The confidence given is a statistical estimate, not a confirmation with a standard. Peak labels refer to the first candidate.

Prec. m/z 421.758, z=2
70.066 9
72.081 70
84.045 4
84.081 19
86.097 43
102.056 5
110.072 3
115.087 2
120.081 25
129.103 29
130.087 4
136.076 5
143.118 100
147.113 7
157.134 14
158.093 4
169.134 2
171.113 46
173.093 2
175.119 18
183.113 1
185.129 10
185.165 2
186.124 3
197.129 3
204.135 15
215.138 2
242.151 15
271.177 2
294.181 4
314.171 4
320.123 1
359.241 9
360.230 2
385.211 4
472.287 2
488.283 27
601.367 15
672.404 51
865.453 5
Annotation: 175.119 is y1, 359.241 is y3, 488.283 is y4, 601.367 is y5, 672.404 is y6, 171.113 is b2, 242.151 is b3, 158.093 is y1-NH3, 271.177 is y2-NH3, 143.118 is a2, 157.134 is internal-AL-CO, 185.129 is internal-AL, 314.171 is internal-ALE, 385.211 is internal-ALEA, 72.081 is imm(V), 84.045 is imm(E-H2O), 86.097 is imm(L/I), 102.056 is imm(E)
Sequence: AVALEALR, 0.99
Molecular formula: C37H67N11O11
Explained intensity: 75%
Cleavages seen: 5 of 7
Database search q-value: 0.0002
Source protein: Uncharacterized protein (BJF96_g7221, A0A2J8BXG0)
Location: 146-153
Taxon: Verticillium dahliae
Precursor neutral mass: 841.501 Da

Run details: The sample comes from Verticillium dahliae JR2. Sample conditions: strain: JR2; material: mycelium; medium: potato dextrose medium; time: 5 days growth; extract: GFP-Trap pull-down eluate. Proteolytic enzyme: trypsin. MS instrument: Q Exactive HF. Multiply charged fragments may be listed at their singly charged m/z, since the data were charge-deconvoluted.